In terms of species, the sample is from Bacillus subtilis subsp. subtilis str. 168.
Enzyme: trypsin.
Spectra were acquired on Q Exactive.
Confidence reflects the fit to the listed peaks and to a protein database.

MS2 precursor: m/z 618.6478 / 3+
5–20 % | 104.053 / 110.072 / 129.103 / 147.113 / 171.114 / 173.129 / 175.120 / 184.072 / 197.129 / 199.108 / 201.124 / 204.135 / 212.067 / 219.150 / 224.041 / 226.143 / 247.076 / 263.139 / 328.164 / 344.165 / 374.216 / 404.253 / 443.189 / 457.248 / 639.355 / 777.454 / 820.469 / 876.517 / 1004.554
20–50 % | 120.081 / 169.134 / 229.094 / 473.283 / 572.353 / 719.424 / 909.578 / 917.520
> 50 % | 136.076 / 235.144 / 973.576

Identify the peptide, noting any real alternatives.
NNVDMIYSPTFVVQAR
Assignment confidence: 0.99

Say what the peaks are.
immonium M 104.053, immonium F 120.081, immonium Y 136.076, internal-PT-CO 171.114, y1 175.120, internal-PT 199.108, b2-NH3 212.067, b2 229.094, internal-DM 247.076, b3 328.164, y3 374.216, b4 443.189, y4 473.283, y5 572.353, y6 719.424, y7 820.469, y8 917.520, y9 1004.554

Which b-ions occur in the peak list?
b2, b3 and b4.

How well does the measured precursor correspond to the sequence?
A theoretical m/z of 618.6453 puts the error at +4.0 ppm.

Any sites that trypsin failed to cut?
No missed cleavages.